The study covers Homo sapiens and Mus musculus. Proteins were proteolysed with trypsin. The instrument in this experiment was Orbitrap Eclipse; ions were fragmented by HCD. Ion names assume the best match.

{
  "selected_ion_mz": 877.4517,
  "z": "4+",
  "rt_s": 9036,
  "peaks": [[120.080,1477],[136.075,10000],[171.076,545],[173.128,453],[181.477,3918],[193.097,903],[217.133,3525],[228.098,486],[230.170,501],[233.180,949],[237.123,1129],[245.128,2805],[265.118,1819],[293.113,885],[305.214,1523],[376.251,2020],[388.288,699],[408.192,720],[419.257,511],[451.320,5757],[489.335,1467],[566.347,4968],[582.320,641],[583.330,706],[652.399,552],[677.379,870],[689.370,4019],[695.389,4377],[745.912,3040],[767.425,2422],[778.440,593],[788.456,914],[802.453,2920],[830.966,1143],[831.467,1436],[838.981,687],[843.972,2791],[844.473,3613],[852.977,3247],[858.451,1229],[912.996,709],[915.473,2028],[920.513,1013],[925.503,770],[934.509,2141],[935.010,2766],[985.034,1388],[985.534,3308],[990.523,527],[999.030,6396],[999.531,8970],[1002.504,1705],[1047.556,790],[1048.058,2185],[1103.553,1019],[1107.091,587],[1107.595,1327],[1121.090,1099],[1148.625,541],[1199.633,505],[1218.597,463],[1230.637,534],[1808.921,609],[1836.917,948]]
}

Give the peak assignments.
y1 451.32, y2 566.35, y3 695.39, y4 858.45, y5 915.47, y6 1002.50, y7 1103.55, b1 376.25, b2 489.34, b3 652.40, b4 767.43, b7++ 583.33, b9++ 689.37, b10++ 745.91, b11++ 802.45, b12++ 852.98, b13++ 934.51, b14++ 999.03, b15++ 1047.56, b16++ 1121.09, y3-H2O 677.38, b7-NH3 1148.63, b12-H2O++ 843.97, b13-H2O++ 925.50, b14-NH3++ 990.52, internal PF-CO 217.13, internal TY-CO 237.12, internal PF 245.13, internal TY 265.12, internal YE 293.11, internal PFY 408.19, imm. F 120.08, imm. Y 136.08, whole tag 305.21, b12-H2O++ isotope 844.47, b13++ isotope 935.01, b14++ isotope 999.53

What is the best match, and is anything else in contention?
(tmtpro)-AIYDIERPDLITYEPFYTSGYEDK(tmtpro) [very high]

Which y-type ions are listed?
y1, y2, y3, y4, y5, y6 and y7.

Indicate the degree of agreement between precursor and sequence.
Expected m/z 877.4520; deviation -0.4 ppm.

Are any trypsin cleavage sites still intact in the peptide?
Missed sites: 0.